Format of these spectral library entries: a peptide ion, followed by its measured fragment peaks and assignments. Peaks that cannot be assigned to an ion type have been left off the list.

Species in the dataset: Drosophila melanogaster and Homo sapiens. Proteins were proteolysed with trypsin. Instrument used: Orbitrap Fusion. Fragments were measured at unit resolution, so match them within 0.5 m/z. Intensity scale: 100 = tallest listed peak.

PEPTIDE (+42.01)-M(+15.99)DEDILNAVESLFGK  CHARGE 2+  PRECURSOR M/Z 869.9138
189.97 97 b1
204.21 41 y2
287.15 27 b2-18
305.05 39 b2
351.16 72 y3
352.34 23 y3+i
433.95 21 b3
549.16 83 b4
661.94 65 b5
663.06 29 b5+i
680.27 30 y6
779.33 29 y7
850.22 32 y8
960.42 26 b8
1077.44 100 y10
1078.38 30 y10+i
Match probability: 0.99

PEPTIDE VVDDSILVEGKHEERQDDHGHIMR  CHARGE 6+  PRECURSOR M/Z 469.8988
110.37 42 imm. H
171.39 41 a2
175.34 33 y1
199.37 23 b2
278.80 19 y4(2+)
307.38 20 y5(2+)
375.84 34 y6(2+)
419.40 30 y3
433.50 23 y7(2+)
498.26 18 b5-18
516.37 36 b5
556.26 23 y4
613.35 43 y5
614.38 15 y5+i
616.02 100 y15(3+)
647.15 19 b12(2+)
658.78 84 y16(3+)
691.89 39 y17(3+)
697.45 20 y11(2+)
750.33 34 y6
751.30 17 y6+i
761.90 32 y12(2+)
830.50 56 y13(2+)
Match probability: 0.99

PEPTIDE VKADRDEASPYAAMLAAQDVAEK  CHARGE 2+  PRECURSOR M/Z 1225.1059
129.07 26 y1-18
147.02 15 y1
258.07 29 y2-18
276.08 25 y2
329.08 14 y3-18
347.09 65 y3
414.00 11 b4
446.12 100 y4
447.14 14 y4+i
543.12 13 y5-18
561.14 52 y5
570.08 22 b5
685.19 32 b6
686.10 12 b6+i
753.33 45 b14(2+)
760.24 74 y7
761.30 40 y7+i
814.27 35 b7
815.38 16 b7+i
831.38 54 y8
832.30 19 y8+i
845.44 35 b16(2+)
885.26 22 b8
944.51 41 y9
954.29 23 b9-18
972.35 42 b9
973.34 19 b9+i
1002.44 46 b19(2+)
1018.68 57 y19(2+)
1052.01 57 b20(2+)
1075.42 34 y10
1111.61 24 y21(2+)
1146.43 13 y11
1217.39 12 y12
Match probability: 0.99

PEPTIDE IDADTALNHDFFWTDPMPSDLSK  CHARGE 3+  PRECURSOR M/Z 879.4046
120.02 28 imm. F
129.09 11 y1-18
130.04 30 y1-17
159.05 63 imm. W
201.07 26 a2
229.12 42 b2
300.10 17 b3
347.14 9 y3
415.18 9 b4
437.77 30 y8(2+)
587.10 8 b6
628.27 8 y6-18
646.25 97 y6
647.25 30 y6+i
777.25 15 y7
778.29 6 y7+i
874.34 100 y8
875.38 49 y8+i
989.34 25 y9
990.40 12 y9+i
1066.31 8 b10
1090.35 24 y10
1091.33 12 y10+i
1202.38 10 b21(2+)
1213.48 8 b11
1214.42 7 b11+i
1360.50 8 b12
Match probability: 0.99